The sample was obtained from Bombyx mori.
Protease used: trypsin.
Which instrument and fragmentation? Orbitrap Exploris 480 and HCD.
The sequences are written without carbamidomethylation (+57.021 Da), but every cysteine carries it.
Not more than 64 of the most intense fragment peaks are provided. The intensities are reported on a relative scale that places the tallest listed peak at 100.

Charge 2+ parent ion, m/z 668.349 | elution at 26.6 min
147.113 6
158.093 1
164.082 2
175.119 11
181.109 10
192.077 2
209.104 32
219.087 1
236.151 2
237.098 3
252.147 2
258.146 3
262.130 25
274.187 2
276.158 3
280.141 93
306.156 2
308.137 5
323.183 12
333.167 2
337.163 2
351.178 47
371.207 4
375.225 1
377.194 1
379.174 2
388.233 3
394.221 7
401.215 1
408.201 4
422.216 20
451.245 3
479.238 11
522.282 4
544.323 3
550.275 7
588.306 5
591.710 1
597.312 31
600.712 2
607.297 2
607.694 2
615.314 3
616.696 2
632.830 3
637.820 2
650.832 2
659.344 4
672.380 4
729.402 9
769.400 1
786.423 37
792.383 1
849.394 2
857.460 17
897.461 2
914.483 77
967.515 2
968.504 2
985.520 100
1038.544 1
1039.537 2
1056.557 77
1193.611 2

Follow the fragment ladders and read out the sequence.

For precursor m/z 668.349 and charge 2+: neutral mass 1334.683 Da.

The y-ion series, read from the C-terminus, with a start of 19.018 (water plus a proton):
y1 175.119: +156.101 = R
y2 274.187: +99.068 = V
y3 388.233: +114.046 = N
y? 544.323: +156.090 = maybe R, or G + V; order not shown
y? 672.380: +128.057 = maybe Q, or A + G; order not shown
y? 729.402: +57.022 = G
y? 786.423: +57.021 = G
y? 857.460: +71.037 = A
y? 914.483: +57.023 = G
y? 985.520: +71.037 = A
y? 1056.557: +71.037 = A
y? 1193.611: +137.054 = H
From the last y ion to the whole peptide (MH+): 142.08 = maybe A + A

b ladder, starting at 1.007 for a proton, read from the N-terminus:
b? 280.141: +279.134 = a gap, not read here
b? 351.178: +71.037 = A
b? 422.216: +71.038 = A
b? 479.238: +57.022 = G
b? 550.275: +71.037 = A
b? 607.297: +57.022 = G
b? 792.383: +185.086 = maybe A + N, or G + Q; order not shown
b? 849.394: +57.011 = G

Across the two ladders, b 849.394 to the complement of y 388.233: 99.07 = V

Result: {142.08}HAAGAGG{128.057}GVNVR, incomplete where a mass is shown.

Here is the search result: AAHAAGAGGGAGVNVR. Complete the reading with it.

The gap of 142.08 is AA, calculated 142.074.
The gap of 128.057 is GA, calculated 128.059.
Calculated mass 1334.680 Da; observed 1334.683 Da.

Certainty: very high, 99%
Ions assigned: {"158.093": "y1-NH3", "175.119": "y1", "181.109": "internal AH-CO", "209.104": "internal AH", "252.147": "a3", "262.130": "b3-H2O", "274.187": "y2", "280.141": "b3", "323.183": "a4", "333.167": "b4-H2O", "337.163": "internal HAAG", "351.178": "b4", "371.207": "y3-NH3", "388.233": "y3", "394.221": "a5", "422.216": "b5", "451.245": "a6", "479.238": "b6", "522.282": "a7", "544.323": "y5", "550.275": "b7", "597.312": "y14++", "607.297": "b8", "632.830": "y15++", "659.344": "precursor-H2O++", "672.380": "y7", "729.402": "y8", "769.400": "y9-NH3", "786.423": "y9", "792.383": "b11", "849.394": "b12", "857.460": "y10", "897.461": "y11-NH3", "914.483": "y11", "985.520": "y12", "1039.537": "y13-NH3", "1056.557": "y13", "1193.611": "y14"}